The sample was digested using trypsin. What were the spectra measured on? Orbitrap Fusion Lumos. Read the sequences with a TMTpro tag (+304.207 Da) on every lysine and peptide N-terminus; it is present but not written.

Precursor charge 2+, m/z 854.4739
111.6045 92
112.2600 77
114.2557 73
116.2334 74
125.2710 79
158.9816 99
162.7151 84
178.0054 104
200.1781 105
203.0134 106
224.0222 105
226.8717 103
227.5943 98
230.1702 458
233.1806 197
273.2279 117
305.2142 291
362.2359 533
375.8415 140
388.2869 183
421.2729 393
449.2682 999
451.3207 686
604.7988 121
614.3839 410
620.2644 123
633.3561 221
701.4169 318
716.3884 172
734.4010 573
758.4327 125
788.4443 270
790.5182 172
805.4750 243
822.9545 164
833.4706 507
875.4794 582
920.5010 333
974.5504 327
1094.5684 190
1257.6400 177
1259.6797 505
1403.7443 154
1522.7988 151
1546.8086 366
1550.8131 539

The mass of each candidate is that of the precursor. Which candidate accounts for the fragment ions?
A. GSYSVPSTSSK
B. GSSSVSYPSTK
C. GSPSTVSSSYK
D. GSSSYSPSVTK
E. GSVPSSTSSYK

GSPSTVSSSYK, labeled C.

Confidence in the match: 0.99
Ion assignments:
mz,ion
305.2142,cleaved tag
362.2359,b1
421.2729,a2
449.2682,b2
451.3207,y1
614.3839,y2
633.3561,b4
701.4169,y3
716.3884,b5-H2O
734.4010,b5
788.4443,y4
805.4750,a6
833.4706,b6
875.4794,y5
920.5010,b7
974.5504,y6
1094.5684,b9
1257.6400,b10
1259.6797,y9